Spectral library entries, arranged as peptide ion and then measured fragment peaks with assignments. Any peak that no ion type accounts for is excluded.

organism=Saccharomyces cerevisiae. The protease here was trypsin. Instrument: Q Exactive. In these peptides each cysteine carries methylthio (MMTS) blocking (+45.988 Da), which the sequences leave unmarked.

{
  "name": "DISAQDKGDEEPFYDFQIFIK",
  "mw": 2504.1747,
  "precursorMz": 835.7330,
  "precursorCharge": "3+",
  "data": [[201.123, 1000, "a2"], [229.118, 238, "b2"], [260.197, 51, "y2"], [287.135, 51, "internal-SAQ"], [298.140, 73, "b3-H2O"], [369.176, 124, "b4-H2O"], [407.265, 217, "y3"], [504.243, 50, "internal-DFQI"], [520.348, 66, "y4"], [523.218, 126, "internal-PFYD"], [659.347, 131, "y10^2+"], [795.477, 128, "y6"], [798.347, 60, "b14^2+"], [910.497, 396, "y7"], [1059.457, 131, "b10"], [1073.565, 435, "y8"], [1170.489, 44, "b11-H2O"], [1188.495, 261, "b11"], [1220.632, 181, "y9"], [1317.684, 265, "y10"]]
}
Est. probability: 0.99

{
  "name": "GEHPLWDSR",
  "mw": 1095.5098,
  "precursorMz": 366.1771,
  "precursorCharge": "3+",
  "data": [[84.045, 39, "imm. E-H2O"], [86.097, 920, "imm. L/I"], [88.040, 40, "imm. D"], [110.071, 382, "imm. H"], [112.087, 37, "imm. R-NH3"], [159.078, 45, "a2"], [159.091, 744, "imm. W"], [175.119, 228, "y1"], [235.118, 225, "internal-HP"], [262.150, 1000, "y2"], [306.118, 133, "b3-H2O"], [324.130, 350, "b3"], [377.176, 517, "y3"], [421.180, 47, "b4"], [506.270, 67, "a5"], [534.264, 76, "b5"], [563.253, 137, "y4"]]
}
Est. probability: 0.99

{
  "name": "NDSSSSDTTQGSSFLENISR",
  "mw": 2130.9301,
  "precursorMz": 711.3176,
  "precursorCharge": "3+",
  "data": [[157.061, 86, "internal-SS-H2O"], [175.071, 65, "internal-SS"], [175.119, 189, "y1"], [186.087, 55, "internal-QG"], [202.082, 190, "a2"], [207.112, 88, "internal-SF-CO"], [213.050, 87, "b2-NH3"], [215.138, 78, "internal-LE-CO"], [230.077, 599, "b2"], [235.107, 48, "internal-SF"], [243.134, 56, "internal-LE"], [244.092, 59, "internal-EN"], [262.151, 291, "y2"], [299.098, 118, "b3-H2O"], [317.109, 89, "b3"], [375.236, 119, "y3"], [386.129, 108, "b4-H2O"], [473.164, 64, "b5-H2O"], [489.277, 496, "y4"], [600.312, 72, "y5-H2O"], [601.299, 84, "y5-NH3"], [610.304, 73, "y11-H2O^2+"], [618.319, 1000, "y5"], [693.230, 91, "b7"], [731.404, 870, "y6"], [776.267, 70, "b8-H2O"], [794.275, 84, "b8"], [878.471, 551, "y7"], [965.503, 477, "y8"], [1052.539, 247, "y9"], [1091.547, 132, "y10-H2O"], [1109.556, 856, "y10"], [1237.626, 152, "y11"]]
}
Est. probability: 0.99

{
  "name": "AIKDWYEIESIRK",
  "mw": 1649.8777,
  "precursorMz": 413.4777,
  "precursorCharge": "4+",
  "data": [[129.102, 626, "y1-H2O"], [130.086, 204, "y1-NH3"], [136.075, 918, "imm. Y"], [147.112, 209, "y1"], [157.133, 693, "a2"], [159.091, 118, "imm. W"], [185.128, 76, "b2"], [244.129, 86, "internal-KD"], [265.118, 86, "internal-YE-CO"], [274.118, 57, "internal-DW-CO"], [293.113, 97, "internal-YE"], [302.112, 111, "internal-DW"], [303.212, 87, "y2"], [307.683, 65, "y5-H2O^2+"], [416.295, 71, "y3"], [428.245, 58, "b4"], [428.746, 111, "y7-H2O^2+"], [486.265, 101, "internal-ESIR"], [503.327, 874, "y4"], [593.268, 75, "internal-KDWY"], [614.359, 118, "y5-H2O"], [632.370, 1000, "y5"], [745.456, 268, "y6"]]
}
Est. probability: 0.99